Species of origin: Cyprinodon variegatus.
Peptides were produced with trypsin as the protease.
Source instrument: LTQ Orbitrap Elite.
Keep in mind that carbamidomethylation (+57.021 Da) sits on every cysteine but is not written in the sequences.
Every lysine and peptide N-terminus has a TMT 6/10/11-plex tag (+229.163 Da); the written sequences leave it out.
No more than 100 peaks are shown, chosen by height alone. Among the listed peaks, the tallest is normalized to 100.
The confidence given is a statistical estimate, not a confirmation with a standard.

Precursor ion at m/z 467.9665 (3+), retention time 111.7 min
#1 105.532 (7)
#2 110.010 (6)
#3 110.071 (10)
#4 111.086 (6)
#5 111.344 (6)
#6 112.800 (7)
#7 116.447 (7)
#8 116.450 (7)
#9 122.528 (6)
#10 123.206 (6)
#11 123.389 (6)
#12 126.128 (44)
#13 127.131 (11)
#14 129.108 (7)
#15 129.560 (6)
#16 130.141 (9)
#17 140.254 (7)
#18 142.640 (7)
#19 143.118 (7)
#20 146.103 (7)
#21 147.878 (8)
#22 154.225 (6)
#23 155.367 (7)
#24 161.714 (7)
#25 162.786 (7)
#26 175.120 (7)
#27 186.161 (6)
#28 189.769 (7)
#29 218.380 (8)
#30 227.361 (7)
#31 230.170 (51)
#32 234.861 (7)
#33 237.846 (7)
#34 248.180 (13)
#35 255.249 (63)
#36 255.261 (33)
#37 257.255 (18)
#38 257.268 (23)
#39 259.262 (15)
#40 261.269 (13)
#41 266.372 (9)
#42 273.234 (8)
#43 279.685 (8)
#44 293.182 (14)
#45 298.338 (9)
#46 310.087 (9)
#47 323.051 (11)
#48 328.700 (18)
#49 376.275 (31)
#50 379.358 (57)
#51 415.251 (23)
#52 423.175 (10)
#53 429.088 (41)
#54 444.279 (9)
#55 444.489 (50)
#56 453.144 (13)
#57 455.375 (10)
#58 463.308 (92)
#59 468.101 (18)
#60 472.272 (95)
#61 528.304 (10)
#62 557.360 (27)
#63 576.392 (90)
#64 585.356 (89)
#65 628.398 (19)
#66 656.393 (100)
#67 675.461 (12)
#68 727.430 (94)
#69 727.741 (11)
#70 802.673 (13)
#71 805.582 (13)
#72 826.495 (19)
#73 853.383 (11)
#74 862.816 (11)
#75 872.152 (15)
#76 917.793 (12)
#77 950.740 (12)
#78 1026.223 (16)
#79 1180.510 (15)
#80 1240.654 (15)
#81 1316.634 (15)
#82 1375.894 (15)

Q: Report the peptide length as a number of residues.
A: Peptide length = 10 residues.

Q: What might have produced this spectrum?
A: GQGIAAVLSK (99%)

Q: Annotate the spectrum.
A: 376.275 -> y1, 463.308 -> y2, 576.392 -> y3, 675.461 -> y4, 415.251 -> b2, 472.272 -> b3, 585.356 -> b4, 656.393 -> b5, 727.430 -> b6, 826.495 -> b7, 444.279 -> a3, 557.360 -> a4, 628.398 -> a5, 230.170 -> intact tag, 126.128 -> tag reporter, 127.131 -> tag reporter, 130.141 -> tag reporter

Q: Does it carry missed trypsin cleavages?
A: Missed sites: 0.

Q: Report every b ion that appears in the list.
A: b2, b3, b4, b5, b6 and b7.

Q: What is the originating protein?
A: Protein NATD1 (A0A3Q2G7Z1), residues 82 to 91.